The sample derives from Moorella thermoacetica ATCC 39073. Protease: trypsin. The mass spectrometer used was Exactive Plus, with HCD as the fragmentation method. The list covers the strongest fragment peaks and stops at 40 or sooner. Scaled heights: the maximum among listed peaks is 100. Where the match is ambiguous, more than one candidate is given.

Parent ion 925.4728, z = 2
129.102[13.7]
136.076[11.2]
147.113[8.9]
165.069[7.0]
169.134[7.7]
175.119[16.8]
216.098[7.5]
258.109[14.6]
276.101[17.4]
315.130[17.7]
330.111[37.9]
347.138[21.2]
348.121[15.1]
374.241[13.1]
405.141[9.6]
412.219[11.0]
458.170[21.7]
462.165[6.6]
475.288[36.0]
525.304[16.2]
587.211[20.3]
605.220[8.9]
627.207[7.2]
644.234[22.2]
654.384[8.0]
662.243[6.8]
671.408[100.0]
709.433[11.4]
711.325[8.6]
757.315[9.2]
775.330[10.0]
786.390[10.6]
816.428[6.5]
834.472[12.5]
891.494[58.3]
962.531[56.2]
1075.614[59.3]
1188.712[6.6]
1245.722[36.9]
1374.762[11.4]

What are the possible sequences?
EAM(+15.99)QEGILAGYPVTNIK, almost certain, 99%

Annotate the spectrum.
[(671.408, "y6"), (1075.614, "y10"), (891.494, "y8"), (962.531, "y9"), (330.111, "b3-H2O"), (1245.722, "y12"), (475.288, "y4"), (644.234, "b6-H2O"), (458.170, "b4-H2O"), (347.138, "internal AM(+15.99)Q"), (587.211, "b5-H2O"), (315.130, "internal QEG"), (276.101, "internal M(+15.99)Q"), (525.304, "internal PVTNI"), (348.121, "b3"), (258.109, "internal QE"), (129.102, "y1-H2O"), (374.241, "y3"), (834.472, "y7"), (1374.762, "y13"), (136.076, "Imm-Y"), (412.219, "internal PVTN"), (775.330, "b7"), (405.141, "internal M(+15.99)QE"), (757.315, "b7-H2O"), (147.113, "y1"), (605.220, "b5"), (654.384, "y6-NH3"), (216.098, "internal TN"), (662.243, "b6"), (462.165, "internal M(+15.99)QEG"), (816.428, "y15-H2O++")]

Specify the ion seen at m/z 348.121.
m/z 348.121 = b3; the first 3 residues (EAM), charge 1+.

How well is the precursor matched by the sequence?
The m/z should be 925.4719 in theory, so the error is +1.0 ppm.